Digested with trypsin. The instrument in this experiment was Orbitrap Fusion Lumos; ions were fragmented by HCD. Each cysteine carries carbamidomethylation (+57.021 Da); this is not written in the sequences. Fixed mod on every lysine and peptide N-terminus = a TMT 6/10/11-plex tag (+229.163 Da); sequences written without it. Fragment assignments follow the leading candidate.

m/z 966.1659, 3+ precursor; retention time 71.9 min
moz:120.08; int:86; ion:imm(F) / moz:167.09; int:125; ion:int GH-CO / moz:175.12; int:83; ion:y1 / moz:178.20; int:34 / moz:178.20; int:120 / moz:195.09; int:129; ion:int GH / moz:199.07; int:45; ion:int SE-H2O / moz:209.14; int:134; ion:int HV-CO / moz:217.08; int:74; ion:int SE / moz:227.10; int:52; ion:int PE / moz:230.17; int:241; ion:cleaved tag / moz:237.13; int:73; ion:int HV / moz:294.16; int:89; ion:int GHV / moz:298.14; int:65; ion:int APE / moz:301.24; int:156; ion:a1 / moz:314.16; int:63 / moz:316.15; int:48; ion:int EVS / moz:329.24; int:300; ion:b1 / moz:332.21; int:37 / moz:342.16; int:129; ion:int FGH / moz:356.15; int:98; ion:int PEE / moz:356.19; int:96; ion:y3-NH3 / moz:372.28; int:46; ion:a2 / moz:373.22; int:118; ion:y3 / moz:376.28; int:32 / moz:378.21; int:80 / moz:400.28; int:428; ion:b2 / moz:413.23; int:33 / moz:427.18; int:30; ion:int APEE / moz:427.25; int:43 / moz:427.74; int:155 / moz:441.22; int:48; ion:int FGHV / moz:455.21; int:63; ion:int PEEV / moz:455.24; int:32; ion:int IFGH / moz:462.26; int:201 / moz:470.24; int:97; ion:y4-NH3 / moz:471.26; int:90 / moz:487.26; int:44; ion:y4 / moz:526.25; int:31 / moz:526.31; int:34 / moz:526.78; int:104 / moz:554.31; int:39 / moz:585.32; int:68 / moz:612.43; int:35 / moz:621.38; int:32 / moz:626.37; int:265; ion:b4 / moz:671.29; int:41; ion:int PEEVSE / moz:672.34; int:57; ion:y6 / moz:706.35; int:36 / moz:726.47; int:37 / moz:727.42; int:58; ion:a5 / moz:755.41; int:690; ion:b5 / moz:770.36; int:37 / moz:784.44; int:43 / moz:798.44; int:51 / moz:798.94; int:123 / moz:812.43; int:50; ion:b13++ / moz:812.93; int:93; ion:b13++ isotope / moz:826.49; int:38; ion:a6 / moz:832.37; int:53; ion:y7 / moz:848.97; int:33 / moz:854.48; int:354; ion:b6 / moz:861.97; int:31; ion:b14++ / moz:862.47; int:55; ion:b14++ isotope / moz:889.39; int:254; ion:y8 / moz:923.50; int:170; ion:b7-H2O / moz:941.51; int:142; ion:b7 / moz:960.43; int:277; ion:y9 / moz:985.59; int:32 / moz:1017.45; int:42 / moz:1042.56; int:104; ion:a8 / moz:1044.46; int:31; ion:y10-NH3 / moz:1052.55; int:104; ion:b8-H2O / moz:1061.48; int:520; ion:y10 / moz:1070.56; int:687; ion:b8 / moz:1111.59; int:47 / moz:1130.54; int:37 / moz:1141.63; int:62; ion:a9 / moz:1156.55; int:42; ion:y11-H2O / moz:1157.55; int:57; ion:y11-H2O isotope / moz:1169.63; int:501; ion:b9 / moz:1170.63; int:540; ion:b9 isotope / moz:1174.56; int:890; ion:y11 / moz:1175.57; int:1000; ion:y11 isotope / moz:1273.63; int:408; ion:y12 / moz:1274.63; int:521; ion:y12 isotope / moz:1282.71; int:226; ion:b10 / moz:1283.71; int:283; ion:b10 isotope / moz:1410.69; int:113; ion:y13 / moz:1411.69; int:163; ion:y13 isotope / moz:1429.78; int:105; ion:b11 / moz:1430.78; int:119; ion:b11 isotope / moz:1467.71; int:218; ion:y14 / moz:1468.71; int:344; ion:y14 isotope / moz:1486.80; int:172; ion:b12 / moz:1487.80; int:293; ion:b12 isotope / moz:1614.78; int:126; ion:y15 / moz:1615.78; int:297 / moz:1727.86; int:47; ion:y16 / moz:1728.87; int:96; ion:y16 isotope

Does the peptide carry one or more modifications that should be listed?
No, none.

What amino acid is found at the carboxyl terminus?
Arginine, R.

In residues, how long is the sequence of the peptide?
It contains 25 residues.

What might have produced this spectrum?
VAPEEVSEVIFGHVLTAGCGQNPTR 0.99

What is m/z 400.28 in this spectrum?
m/z 400.28 is assigned as b2, that is, the first 2 residues (VA), charge 1+.

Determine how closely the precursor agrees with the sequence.
Calculated m/z 966.1657 implies an error of +0.2 ppm.